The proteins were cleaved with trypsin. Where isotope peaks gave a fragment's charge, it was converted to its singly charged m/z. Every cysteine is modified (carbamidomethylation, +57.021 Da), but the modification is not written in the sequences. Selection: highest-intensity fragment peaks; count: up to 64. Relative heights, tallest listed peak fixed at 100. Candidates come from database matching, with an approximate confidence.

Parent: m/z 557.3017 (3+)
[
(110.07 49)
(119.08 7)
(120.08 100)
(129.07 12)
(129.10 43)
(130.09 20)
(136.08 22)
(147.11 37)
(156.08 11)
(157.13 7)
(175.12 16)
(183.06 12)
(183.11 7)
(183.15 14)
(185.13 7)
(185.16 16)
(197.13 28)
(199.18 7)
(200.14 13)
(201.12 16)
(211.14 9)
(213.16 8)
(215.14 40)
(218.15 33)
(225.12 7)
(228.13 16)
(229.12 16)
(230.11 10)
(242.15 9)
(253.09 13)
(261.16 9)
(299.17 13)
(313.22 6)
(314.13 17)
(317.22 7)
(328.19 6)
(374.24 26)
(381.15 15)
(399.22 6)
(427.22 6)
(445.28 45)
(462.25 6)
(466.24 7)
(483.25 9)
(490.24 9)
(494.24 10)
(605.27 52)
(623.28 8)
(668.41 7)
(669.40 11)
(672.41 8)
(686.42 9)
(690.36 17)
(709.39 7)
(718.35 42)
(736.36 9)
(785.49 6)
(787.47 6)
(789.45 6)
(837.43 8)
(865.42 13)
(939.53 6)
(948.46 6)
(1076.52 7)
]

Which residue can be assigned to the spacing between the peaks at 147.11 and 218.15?
Taking the difference yields 71.04, in agreement with alanine (A), residue mass 71.04.

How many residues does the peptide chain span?
Peptide length = 16 residues.

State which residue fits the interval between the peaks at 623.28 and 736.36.
Difference 113.08, in line with leucine or isoleucine (L/I) (residue mass 113.08).

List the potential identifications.
- EIGAHDLFTQIAGVAK - 0.99

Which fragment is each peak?
- 120.08: imm F
- 605.27: b6-H2O
- 110.07: imm H
- 445.28: y5
- 129.10: y1-H2O
- 718.35: b7-H2O
- 215.14: a2
- 147.11: y1
- 218.15: y2
- 374.24: y4
- 130.09: y1-NH3
- 228.13: internal AGV
- 229.12: internal DL
- 201.12: y2-NH3
- 381.15: internal GAHD
- 865.42: b8-H2O
- 299.17: internal AGVA
- 200.14: y2-H2O
- 253.09: internal HD
- 129.07: internal GA
- 669.40: y7-NH3
- 230.11: internal TQ
- 242.15: internal QI
- 736.36: b7
- 686.42: y7
- 490.24: b5-H2O
- 623.28: b6
- 225.12: b2-H2O
- 157.13: internal IA-CO
- 185.13: internal IA
- 317.22: y3
- 787.47: y8

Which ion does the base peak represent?
It is imm F at m/z 120.08: the immonium ion of phenylalanine.